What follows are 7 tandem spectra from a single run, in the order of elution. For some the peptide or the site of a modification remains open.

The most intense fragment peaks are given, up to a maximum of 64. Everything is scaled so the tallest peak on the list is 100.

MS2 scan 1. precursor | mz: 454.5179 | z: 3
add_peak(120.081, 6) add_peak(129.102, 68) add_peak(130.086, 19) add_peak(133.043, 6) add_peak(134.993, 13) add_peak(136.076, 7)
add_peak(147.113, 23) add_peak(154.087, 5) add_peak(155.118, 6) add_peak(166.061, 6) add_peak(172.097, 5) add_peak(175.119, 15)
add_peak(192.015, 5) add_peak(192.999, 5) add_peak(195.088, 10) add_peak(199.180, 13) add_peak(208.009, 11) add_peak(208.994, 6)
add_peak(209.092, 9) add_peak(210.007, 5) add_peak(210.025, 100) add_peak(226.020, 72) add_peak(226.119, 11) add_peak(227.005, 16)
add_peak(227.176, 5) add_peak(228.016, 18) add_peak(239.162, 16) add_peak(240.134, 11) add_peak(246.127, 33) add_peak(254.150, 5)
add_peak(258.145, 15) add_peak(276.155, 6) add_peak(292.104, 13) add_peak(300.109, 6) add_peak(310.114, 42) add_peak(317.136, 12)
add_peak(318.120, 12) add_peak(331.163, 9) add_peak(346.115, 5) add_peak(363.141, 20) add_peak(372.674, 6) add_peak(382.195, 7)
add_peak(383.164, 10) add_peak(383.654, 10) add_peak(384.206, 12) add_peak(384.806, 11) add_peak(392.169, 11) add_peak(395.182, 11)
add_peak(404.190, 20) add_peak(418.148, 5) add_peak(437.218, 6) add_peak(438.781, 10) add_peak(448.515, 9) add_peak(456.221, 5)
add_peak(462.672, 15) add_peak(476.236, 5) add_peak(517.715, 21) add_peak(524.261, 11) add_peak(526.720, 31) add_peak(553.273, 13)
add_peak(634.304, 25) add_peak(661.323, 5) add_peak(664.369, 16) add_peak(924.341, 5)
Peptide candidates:
- HGDPGDAAQQEAK plus a calcium ion in place of two protons (+37.947 Da), site not determined: 0.40
Annotation: y1-H2O at 129.102, b3 at 310.114, y10++ at 526.720, y1 at 147.113, y10-H2O++ at 517.715, y1-NH3 at 130.086, b3-H2O at 292.104, y7++ at 392.169, b2 at 195.088, y7-H2O++ at 383.164, y7-NH3++ at 383.654, parent-H2O+++ at 448.515

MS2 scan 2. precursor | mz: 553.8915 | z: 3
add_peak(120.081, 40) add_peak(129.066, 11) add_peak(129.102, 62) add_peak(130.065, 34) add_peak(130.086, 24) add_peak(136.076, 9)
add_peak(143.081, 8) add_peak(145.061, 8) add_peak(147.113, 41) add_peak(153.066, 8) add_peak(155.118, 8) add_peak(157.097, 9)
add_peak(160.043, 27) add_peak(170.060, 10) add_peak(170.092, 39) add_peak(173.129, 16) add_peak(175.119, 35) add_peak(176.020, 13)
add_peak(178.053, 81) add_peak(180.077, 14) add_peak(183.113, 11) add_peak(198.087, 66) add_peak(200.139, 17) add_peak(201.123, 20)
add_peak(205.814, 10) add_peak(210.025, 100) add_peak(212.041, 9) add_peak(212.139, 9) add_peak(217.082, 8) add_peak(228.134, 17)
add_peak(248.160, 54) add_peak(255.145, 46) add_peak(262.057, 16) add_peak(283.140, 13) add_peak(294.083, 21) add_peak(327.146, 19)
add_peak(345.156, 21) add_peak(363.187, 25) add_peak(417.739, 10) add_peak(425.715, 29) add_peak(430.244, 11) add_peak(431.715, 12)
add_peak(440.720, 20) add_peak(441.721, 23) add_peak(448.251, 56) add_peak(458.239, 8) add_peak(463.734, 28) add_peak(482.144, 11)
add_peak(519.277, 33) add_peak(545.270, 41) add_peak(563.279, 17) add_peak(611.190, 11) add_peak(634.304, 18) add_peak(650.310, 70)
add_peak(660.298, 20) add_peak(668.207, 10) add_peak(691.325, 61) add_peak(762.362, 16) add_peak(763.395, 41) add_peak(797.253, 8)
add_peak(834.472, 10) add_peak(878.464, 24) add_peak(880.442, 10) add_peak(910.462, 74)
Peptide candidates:
- LSVEESEAAGDGVDTK + an iron(III) ion in place of three protons (+52.911 Da) (site open): 0.90
Annotation: y1-H2O at 129.102, y7 at 691.325, y2 at 248.160, y1 at 147.113, y5 at 519.277, y3 at 363.187, y1-NH3 at 130.086, b2 at 201.123, y6 at 634.304, y8 at 762.362, a2 at 173.129, b2-H2O at 183.113, b4 at 482.144, b5 at 611.190

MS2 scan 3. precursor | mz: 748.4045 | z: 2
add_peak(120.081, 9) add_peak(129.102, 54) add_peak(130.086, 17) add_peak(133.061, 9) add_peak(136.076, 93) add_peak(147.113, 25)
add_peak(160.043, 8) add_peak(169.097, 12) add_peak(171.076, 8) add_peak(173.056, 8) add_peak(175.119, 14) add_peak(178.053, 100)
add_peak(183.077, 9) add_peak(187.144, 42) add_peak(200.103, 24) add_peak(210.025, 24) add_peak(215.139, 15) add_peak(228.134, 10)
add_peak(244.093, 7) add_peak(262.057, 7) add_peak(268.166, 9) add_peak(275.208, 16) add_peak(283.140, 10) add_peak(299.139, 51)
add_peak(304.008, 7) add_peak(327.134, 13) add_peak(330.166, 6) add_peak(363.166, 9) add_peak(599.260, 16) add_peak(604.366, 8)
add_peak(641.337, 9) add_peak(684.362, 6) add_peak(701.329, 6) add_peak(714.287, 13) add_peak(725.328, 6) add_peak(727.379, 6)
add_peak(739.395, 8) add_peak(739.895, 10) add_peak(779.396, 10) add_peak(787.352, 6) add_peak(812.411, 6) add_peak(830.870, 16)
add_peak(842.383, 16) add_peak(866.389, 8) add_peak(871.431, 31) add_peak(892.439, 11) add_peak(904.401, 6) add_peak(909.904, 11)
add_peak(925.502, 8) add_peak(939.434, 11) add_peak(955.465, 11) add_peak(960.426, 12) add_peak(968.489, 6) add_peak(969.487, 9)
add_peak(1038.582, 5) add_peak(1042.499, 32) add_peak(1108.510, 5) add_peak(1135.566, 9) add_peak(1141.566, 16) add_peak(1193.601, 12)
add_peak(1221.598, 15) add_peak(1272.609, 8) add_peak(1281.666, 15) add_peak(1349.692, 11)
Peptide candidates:
- TIDQLLADESLKK + a sodium ion in place of a proton (+21.982 Da) (site open): 0.90
Annotation: y1-H2O at 129.102, a2 at 187.144, y1 at 147.113, y1-NH3 at 130.086, y2 at 275.208, y11 at 1281.666, b11 at 1221.598, b2 at 215.139, a11 at 1193.601, b8 at 892.439, b12 at 1349.692, parent-NH3++ at 739.895, y11++ at 641.337, y5 at 604.366, y8 at 925.502, parent-H2O++ at 739.395, b3 at 330.166, y7 at 812.411, b10 at 1108.510, y9 at 1038.582

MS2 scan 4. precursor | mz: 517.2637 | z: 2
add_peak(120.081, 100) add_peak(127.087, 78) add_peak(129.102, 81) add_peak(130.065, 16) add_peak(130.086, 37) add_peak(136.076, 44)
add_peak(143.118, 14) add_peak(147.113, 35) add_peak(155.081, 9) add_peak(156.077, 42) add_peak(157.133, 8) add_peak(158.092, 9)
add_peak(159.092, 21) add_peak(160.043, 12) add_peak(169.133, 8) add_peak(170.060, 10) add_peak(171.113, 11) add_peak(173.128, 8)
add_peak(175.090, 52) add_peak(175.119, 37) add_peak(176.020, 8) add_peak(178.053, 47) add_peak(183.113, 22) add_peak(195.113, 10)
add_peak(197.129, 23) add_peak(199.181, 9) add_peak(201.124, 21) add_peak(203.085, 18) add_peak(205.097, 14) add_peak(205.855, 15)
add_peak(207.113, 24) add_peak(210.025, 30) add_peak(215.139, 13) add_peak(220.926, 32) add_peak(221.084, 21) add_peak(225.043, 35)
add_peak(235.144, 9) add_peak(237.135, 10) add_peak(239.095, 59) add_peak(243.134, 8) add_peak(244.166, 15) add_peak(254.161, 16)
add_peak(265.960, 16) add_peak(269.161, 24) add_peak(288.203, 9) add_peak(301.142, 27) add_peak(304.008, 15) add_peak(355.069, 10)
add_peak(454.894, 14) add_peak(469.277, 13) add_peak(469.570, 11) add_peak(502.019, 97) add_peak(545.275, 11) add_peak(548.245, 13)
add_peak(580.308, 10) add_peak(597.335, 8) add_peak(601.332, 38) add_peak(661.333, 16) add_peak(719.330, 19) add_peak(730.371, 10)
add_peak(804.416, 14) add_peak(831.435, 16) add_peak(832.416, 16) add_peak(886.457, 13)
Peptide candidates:
- AMSFQSIIH: 0.70
Annotation: imm(F) at 120.081, a2 at 175.090, y1 at 156.077, y2 at 269.161, b2 at 203.085, y7 at 831.435, y4 at 469.277, y5-NH3 at 580.308, y4++ at 235.144, y5 at 597.335

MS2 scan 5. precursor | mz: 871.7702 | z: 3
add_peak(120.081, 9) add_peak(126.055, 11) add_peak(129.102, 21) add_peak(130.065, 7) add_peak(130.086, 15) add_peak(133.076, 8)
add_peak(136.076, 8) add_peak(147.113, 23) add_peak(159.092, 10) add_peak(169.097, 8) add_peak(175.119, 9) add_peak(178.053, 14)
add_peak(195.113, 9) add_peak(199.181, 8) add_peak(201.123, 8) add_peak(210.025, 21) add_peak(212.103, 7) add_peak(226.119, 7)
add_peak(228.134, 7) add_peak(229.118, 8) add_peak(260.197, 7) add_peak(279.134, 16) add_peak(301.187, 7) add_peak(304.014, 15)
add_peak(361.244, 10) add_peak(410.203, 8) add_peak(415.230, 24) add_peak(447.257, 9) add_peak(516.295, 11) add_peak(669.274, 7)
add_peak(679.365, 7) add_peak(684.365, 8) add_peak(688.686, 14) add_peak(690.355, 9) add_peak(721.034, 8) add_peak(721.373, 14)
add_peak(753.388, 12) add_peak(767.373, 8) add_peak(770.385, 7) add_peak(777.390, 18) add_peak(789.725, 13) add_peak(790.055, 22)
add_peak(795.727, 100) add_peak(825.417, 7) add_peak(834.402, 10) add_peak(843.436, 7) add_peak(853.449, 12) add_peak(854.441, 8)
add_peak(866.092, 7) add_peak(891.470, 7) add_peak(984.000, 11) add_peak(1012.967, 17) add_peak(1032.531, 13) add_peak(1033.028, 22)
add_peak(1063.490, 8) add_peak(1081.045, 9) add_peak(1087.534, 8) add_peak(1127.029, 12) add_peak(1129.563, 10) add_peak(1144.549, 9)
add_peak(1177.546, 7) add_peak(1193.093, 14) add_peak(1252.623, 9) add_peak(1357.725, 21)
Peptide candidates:
- LDPNGEAEILVFGRPSYQEDTIK plus a sodium ion in place of a proton (+21.982 Da), site not determined: 0.40
Annotation: y21+++ at 795.727, y1 at 147.113, y1-H2O at 129.102, y1-NH3 at 130.086, y21++ at 1193.093, b20++ at 1127.029, y3 at 361.244, y20++ at 1144.549, imm(F) at 120.081, b2 at 229.118, imm(Y) at 136.076, y9-NH3 at 1063.490, b14++ at 767.373, y19++ at 1087.534, a2 at 201.123, y2 at 260.197, parent-NH3+++ at 866.092, b21++ at 1177.546, y13++ at 770.385

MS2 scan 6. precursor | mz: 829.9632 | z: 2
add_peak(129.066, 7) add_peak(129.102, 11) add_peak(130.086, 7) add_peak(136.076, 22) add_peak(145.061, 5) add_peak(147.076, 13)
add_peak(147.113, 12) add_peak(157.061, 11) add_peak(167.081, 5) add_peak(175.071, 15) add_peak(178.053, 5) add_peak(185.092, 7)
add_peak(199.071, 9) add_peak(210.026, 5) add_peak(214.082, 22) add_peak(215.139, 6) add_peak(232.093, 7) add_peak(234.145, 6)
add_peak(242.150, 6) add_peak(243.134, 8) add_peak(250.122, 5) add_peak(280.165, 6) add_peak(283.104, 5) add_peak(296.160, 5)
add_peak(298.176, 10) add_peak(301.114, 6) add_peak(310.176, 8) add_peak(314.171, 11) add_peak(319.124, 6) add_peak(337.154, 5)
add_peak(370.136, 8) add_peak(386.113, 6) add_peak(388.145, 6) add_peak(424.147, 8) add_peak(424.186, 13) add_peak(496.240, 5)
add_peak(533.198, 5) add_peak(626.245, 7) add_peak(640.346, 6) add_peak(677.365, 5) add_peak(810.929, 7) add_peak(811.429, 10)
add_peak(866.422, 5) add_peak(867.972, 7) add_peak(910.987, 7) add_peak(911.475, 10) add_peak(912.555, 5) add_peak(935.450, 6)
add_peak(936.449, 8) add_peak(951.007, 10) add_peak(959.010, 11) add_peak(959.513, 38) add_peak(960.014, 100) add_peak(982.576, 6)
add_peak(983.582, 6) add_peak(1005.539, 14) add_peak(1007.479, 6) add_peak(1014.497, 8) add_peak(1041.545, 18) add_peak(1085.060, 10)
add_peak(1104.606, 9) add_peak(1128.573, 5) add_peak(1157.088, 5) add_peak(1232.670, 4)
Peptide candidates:
- ELALQVSQICIQVSK: 0.90
Cleavages seen: 8 of 14
Stretches of unproven order: E1-L2, S7-I9, C10-V13
Annotation: y9 at 1005.539, y1 at 147.113, y1-H2O at 129.102, b3 at 314.171, y10 at 1104.606, b2 at 243.134, y1-NH3 at 130.086, a2 at 215.139, y2 at 234.145, b3-H2O at 296.160, y6 at 677.365, y11 at 1232.670

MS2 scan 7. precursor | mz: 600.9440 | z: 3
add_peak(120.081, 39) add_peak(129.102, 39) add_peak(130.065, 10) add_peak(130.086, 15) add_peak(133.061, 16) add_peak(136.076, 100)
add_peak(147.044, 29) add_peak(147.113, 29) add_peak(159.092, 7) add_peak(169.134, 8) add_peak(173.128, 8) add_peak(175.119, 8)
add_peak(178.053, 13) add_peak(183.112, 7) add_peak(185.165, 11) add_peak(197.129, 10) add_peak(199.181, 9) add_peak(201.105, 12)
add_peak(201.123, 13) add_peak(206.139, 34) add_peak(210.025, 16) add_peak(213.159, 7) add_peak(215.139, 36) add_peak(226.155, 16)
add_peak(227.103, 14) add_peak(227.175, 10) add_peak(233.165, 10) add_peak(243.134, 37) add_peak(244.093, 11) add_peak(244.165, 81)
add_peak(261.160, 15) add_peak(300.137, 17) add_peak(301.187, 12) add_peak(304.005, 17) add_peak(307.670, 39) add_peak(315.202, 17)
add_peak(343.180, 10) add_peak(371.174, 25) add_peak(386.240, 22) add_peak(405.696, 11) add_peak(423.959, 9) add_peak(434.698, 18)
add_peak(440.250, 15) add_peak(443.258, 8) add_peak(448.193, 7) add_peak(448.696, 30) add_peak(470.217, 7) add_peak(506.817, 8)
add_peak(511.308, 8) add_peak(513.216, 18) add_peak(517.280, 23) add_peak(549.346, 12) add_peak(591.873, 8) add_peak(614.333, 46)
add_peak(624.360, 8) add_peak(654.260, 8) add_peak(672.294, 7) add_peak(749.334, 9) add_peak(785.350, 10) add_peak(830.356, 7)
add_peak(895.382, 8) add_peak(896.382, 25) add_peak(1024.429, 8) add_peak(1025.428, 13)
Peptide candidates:
- LELFLPEEYPMAAPK with an iron(III) ion in place of three protons (+52.911 Da) (unlocalised): 0.90
Annotation: imm(Y) at 136.076, y2 at 244.165, y6 at 614.333, y1-H2O at 129.102, imm(F) at 120.081, y6++ at 307.670, b2 at 243.134, a2 at 215.139, y1 at 147.113, internal PMAA at 371.174, y5 at 517.280, y4 at 386.240, internal PMA at 300.137, y3 at 315.202, y2-H2O at 226.155, internal LF at 261.160, y1-NH3 at 130.086, internal LF-CO at 233.165, b7 at 895.382, b8 at 1024.429

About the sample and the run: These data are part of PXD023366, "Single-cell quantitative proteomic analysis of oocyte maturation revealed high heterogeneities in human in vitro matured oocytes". Sample source (organism): Homo sapiens. The sample: material: oocyte (single cell); time: germinal vesicle stage; treatment: none (immature). Protein cleavage by trypsin. Spectra were recorded on Q Exactive HF using HCD fragmentation.